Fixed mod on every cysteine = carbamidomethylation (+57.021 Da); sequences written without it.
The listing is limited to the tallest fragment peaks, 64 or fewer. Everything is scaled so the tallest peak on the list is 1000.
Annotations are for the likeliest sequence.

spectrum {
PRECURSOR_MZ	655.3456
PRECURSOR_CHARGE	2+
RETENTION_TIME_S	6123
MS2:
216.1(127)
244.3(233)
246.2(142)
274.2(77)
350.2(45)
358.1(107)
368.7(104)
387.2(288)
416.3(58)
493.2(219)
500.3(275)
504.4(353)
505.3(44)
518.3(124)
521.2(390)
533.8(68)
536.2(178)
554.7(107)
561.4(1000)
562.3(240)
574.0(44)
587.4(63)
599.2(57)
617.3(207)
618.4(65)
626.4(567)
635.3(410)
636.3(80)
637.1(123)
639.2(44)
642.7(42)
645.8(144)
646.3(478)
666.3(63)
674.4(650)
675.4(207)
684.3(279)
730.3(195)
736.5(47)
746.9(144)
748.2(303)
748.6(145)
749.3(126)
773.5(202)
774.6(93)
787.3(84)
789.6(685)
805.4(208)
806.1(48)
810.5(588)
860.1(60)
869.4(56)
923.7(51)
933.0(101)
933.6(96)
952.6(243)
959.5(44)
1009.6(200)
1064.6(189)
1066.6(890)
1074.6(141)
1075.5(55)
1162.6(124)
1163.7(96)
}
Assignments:
246.2 y2 +VK
416.3 y4 +GL
626.4 y6 +PL
789.6 y7 +Y
952.6 y8 +Y
1009.6 y9 +G
1066.6 y10 +G
533.8 y10^2+
244.3 b2 +GW
358.1 b4 +GG
521.2 b5 +Y
684.3 b6 +Y
1064.6 b10
666.3 b6-18
216.1 a2
493.2 a5
646.3 precursor-18^2+
Call: GWGGYYPLGLVK
Confidence: 99%
Next best: n/a
Calculated mass: 1308.6867 Da
Share of listed intensity explained: 38%
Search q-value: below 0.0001
Protein match: Apple domain-containing protein (AB1Y20_009732, A0AB34K2C5)
Residues: 413-424
Organism: Prymnesium parvum
Precursor neutral mass: 1308.677 Da

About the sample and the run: The sample is from Prymnesium parvum. Digest: trypsin. Instrument = Orbitrap Fusion; fragmentation = CID. Low-resolution MS/MS; allow 0.5 m/z on fragment masses.